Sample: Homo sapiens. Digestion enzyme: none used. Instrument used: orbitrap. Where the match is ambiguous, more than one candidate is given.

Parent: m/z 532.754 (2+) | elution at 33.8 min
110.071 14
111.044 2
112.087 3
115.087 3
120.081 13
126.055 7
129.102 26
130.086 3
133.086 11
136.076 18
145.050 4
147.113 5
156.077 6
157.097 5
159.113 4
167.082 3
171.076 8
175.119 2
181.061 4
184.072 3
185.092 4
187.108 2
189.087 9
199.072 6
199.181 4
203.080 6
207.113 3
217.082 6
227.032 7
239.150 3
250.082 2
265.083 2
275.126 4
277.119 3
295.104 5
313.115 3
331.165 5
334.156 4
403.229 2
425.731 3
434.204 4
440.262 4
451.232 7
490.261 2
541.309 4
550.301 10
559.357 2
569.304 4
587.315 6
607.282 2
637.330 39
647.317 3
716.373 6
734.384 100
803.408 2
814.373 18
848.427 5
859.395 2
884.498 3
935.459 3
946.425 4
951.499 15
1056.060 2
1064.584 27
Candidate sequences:
  ESNPSVREF | 99%
Mods: none
Formula: C45H69N13O17
Monoisotopic mass: 1063.4934 Da
Share of listed intensity explained: 48%
Backbone bonds with an ion: 6 of 8
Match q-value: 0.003
Order not shown by the fragments: R7-F9
Explained peaks:
110.071 14 ?
111.044 2 ?
112.087 3 R-NH3 immonium
115.087 3 ?
120.081 13 F immonium
126.055 7 ?
129.102 26 ?
130.086 3 ?
133.086 11 ?
136.076 18 ?
145.050 4 ?
147.113 5 ?
156.077 6 ?
157.097 5 internal-PS-CO
159.113 4 internal-SV-CO
167.082 3 internal-PS-H2O
171.076 8 ?
175.119 2 ?
181.061 4 ?
184.072 3 ?
185.092 4 internal-PS
187.108 2 internal-SV
189.087 9 a2
199.072 6 b2-H2O
199.181 4 ?
203.080 6 ?
207.113 3 ?
217.082 6 b2
227.032 7 ?
239.150 3 ?
250.082 2 ?
265.083 2 ?
275.126 4 ?
277.119 3 y2-H2O
295.104 5 ?
313.115 3 b3-H2O
331.165 5 ?
334.156 4 ?
403.229 2 ?
425.731 3 ?
434.204 4 y3-NH3
440.262 4 internal-PSVR
451.232 7 y3
490.261 2 ?
541.309 4 ?
550.301 10 y4
559.357 2 ?
569.304 4 internal-PSVRE
587.315 6 ?
607.282 2 ?
637.330 39 y5
647.317 3 ?
716.373 6 y6-H2O
734.384 100 y6
803.408 2 ?
814.373 18 ?
848.427 5 y7
859.395 2 ?
884.498 3 ?
935.459 3 y8
946.425 4 ?
951.499 15 ?
1056.060 2 ?
1064.584 27 ?